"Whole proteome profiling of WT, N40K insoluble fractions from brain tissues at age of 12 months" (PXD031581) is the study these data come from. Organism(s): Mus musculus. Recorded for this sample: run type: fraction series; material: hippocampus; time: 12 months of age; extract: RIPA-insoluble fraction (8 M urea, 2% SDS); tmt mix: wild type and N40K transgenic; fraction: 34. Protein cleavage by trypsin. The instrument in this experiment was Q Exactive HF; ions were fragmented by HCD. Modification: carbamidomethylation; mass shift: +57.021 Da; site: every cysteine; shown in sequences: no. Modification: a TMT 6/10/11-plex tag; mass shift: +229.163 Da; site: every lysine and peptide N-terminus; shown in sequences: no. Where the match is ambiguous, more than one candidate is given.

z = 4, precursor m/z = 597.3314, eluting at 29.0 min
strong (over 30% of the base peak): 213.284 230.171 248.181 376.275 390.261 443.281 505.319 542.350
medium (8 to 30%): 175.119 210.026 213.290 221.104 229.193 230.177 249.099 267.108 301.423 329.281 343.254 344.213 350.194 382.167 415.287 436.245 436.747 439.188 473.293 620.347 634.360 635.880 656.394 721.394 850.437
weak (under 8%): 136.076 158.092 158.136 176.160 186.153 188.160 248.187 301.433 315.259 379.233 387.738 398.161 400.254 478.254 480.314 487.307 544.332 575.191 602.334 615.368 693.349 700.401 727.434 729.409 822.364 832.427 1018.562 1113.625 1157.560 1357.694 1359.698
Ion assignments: 376.275 -> y1 +K | 505.319 -> y2 +E | 620.347 -> y3 +D | 721.394 -> y4 +T | 850.437 -> y5 +E | 344.213 -> b2 +GG | 443.281 -> b3 +V | 542.350 -> b4 +V | 656.394 -> b5 +N | 727.434 -> b6 +A | 635.880 -> b9(2+) +AKD | 700.401 -> b10(2+) +E | 487.307 -> y2-H2O | 602.334 -> y3-H2O | 832.427 -> y5-H2O | 415.287 -> a3 | 544.332 -> int(AKD) | 615.368 -> int(AAKD) | 230.171 -> whole tag
Likeliest peptide: GGVVNAAKDEHETDEK, 0.90
Calculated mass: 2385.2745 Da; Mass error: +9.2 ppm; Intensity explained: 40%; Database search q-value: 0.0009; From protein: U2 snRNP-associated SURP motif-containing protein (U2surp, Q6NV83); Species: Mus musculus; Neutral mass: 2385.296 Da; Stretches of unproven order: G1-G2, A7-D9